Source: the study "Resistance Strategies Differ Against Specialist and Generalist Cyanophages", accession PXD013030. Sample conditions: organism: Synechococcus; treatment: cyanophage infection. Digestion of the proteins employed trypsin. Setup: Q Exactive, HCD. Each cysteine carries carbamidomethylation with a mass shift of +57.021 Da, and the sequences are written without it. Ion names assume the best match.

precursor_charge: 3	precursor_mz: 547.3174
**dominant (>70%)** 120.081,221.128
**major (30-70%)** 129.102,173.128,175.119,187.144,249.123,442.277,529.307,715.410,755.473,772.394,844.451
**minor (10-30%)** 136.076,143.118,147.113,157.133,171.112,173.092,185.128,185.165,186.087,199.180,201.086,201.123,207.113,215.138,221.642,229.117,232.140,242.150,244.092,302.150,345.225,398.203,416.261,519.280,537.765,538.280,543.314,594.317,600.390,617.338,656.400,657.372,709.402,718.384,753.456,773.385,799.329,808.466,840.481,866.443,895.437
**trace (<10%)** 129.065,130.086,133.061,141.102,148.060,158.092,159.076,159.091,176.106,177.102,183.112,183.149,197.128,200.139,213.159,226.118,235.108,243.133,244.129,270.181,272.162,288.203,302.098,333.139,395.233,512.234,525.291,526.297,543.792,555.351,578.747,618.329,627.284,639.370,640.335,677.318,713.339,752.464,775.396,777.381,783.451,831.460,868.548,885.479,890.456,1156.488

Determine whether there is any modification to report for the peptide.
No, there is none to report.

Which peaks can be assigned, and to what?
y1 +R = 175.119; y2 +G = 232.140; y3 +I = 345.225; y4 +P = 442.277; y4^2 = 221.642; y5 +S = 529.307; y6 +Q = 657.372; y7 +D = 772.394; y8 +I = 885.479; b2 +SI = 201.123; b5 +DKV = 543.314; b5^2 = 272.162; b6 +I = 656.400; b7 +V = 755.473; b8 +I = 868.548; y1-17 = 158.092; y6-17 = 640.335; b2-18 = 183.112; b6-17 = 639.370; a2 = 173.128

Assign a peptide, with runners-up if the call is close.
SIDKVIVIDQSPIGR (99%)